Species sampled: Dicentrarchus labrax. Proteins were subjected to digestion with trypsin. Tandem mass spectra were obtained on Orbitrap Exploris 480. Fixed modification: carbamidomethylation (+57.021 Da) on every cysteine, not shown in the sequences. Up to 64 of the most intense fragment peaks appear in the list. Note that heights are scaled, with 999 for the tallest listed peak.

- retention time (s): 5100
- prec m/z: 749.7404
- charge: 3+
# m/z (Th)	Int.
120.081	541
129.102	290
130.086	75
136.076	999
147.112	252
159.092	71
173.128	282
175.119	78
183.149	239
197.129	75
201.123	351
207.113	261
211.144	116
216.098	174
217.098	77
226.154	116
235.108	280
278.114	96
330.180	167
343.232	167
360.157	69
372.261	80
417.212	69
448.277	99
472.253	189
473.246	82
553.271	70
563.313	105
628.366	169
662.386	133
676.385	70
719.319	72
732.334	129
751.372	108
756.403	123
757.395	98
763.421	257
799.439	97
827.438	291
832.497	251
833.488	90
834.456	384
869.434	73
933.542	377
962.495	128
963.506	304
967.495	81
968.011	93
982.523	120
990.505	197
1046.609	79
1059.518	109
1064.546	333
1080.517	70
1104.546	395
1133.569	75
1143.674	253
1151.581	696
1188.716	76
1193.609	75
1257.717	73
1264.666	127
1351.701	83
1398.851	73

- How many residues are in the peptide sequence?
  A total of 21 residues.

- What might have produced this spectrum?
    VRTN(deam)IGNAYNPLTGIFTAPVK, probability 90%
  VRTNIGN(deam)AYNPLTGIFTAPVK, probability 5%

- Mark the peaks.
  {"147.11": "y1 +K", "343.23": "y3 +PV", "662.39": "y6 +FTA", "832.50": "y8 +GI", "933.54": "y9 +T", "1046.61": "y10 +L", "1143.67": "y11 +P", "1257.72": "y12 +N", "472.25": "b4", "756.40": "b7 +IGN", "827.44": "b8 +A", "990.51": "b9 +Y", "1104.55": "b10 +N", "129.10": "y1-18", "130.09": "y1-17", "120.08": "b2-17^2+", "799.44": "a8", "417.21": "internal-FTAP", "136.08": "imm Y"}

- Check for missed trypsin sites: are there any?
  Cleavage did not occur after R2; the total is 1.

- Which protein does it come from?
  C1q domain-containing protein (LOC127368403, A0A8C4E9R9), residues 81 to 101.

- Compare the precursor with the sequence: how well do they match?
  -2.9 ppm, based on a calculated m/z of 749.7426.